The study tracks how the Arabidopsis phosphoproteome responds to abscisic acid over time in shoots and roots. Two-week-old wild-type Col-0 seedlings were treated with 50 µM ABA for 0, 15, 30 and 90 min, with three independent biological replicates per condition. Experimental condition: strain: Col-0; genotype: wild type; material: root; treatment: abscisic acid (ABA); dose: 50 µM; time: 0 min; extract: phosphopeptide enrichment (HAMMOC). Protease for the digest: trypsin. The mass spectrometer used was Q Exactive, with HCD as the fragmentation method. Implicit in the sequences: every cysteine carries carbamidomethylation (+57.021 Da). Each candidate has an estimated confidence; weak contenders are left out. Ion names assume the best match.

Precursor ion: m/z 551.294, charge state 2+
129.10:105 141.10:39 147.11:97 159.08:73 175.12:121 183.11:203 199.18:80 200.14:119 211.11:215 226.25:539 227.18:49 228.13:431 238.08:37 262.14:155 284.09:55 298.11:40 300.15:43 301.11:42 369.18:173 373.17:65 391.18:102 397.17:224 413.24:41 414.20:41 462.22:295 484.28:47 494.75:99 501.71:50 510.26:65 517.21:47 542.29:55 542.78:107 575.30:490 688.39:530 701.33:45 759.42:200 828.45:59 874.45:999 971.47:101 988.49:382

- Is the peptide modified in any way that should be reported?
  Yep: deamidation on N3.

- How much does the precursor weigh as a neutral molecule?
  1100.573 Da, found by subtracting 1.00728 from the m/z and multiplying the difference by 2.

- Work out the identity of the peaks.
  874.45 is y8; 688.39 is y6; 575.30 is y5; 228.13 is b2; 988.49 is y9; 462.22 is y4; 397.17 is b4-NH3; 211.11 is b2-NH3; 759.42 is y7; 262.14 is y2; 200.14 is a2; 542.78 is precursor-NH3^2+; 129.10 is y1-H2O; 391.18 is y3; 971.47 is y9-NH3; 494.75 is y9^2+; 147.11 is y1; 199.18 is internal IL-CO; 373.17 is y3-H2O; 510.26 is b5-NH3; 542.29 is precursor-H2O^2+; 227.18 is internal IL; 300.15 is internal N(deam)AI; 301.11 is internal NN(deam)A; 413.24 is internal N(deam)AIL; 414.20 is b4

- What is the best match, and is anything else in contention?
  LNN(deam)AILAEDK
Probability correct: 0.99

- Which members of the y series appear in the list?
  y1, y2, y3, y4, y5, y6, y7, y8 and y9.

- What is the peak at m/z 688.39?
  At m/z 688.39 the ion is y6, which denotes the last 6 residues (ILAEDK), charge 1+.

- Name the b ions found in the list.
  b2 and b4.